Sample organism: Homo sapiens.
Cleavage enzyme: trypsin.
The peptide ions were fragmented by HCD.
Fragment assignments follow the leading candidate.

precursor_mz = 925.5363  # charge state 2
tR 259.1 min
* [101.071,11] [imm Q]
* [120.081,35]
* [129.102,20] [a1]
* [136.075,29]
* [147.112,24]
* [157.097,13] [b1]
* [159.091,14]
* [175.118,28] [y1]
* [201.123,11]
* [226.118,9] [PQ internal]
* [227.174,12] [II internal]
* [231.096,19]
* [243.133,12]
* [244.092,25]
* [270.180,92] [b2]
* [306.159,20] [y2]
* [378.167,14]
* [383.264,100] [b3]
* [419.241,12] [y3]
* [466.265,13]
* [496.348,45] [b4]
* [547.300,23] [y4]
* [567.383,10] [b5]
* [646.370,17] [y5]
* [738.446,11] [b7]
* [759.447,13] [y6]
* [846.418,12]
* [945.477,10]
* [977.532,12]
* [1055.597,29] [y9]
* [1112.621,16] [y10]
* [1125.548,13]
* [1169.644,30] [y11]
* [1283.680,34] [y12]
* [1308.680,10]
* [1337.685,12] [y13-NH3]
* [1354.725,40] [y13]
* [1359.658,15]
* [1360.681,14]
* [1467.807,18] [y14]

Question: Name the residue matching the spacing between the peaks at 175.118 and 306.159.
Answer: Taking the difference yields 131.041, in agreement with methionine (M), residue mass 131.040.

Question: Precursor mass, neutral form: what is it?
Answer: It comes to 1849.058 Da, via (m/z − 1.00728) × 2.

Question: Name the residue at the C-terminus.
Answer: Residue: arginine (R).

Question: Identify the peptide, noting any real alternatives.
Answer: (carb)-LIILANGGPQALVQIMR
Estimated confidence: near certain

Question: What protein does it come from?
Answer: Junction plakoglobin (JUP, P14923), residues 304 to 320.

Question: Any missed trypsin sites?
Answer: None present.

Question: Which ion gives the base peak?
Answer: m/z 383.264 is labelled b3, which refers to the first 3 residues (LII), charge 1+.